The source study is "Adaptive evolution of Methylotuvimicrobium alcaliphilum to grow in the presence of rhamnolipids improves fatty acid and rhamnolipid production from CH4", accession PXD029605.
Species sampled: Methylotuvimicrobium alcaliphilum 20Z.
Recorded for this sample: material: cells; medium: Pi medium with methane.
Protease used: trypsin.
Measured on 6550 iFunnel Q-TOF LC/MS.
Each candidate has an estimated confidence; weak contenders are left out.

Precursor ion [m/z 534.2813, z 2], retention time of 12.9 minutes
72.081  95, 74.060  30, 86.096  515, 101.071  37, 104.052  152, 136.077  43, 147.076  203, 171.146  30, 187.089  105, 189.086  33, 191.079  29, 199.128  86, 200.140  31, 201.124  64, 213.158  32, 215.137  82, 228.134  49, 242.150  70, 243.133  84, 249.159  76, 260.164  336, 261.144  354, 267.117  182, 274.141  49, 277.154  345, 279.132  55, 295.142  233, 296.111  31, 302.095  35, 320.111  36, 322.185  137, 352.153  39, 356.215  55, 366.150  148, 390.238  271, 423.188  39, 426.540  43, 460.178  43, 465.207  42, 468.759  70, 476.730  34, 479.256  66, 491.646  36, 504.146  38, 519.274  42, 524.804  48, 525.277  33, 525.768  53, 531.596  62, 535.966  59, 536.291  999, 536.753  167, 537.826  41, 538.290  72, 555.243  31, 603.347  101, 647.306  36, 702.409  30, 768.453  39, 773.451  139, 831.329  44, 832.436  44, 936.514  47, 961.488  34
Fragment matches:
ion	m/z
imm. L/I	86.096
a2	267.117
imm. M	104.052
b3	366.150
y8	773.451
y6	603.347
imm. V	72.081
y9++	468.759
prec-NH3++	525.768
y9	936.514
imm. Y	136.077
imm. Q	101.071
prec-H2O++	525.277
y7	702.409
imm. T	74.060
Rank 1: MYAVIQTGGK
Probability correct: 90%
Molecular formula: C47H78N12O14S; Monoisotopic mass: 1066.5481 Da; Mass error: -0.1 ppm; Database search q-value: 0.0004; Taxon: Methylotuvimicrobium alcaliphilum; Neutral mass: 1066.548 Da; Order not fixed by the main ion series: I5-K10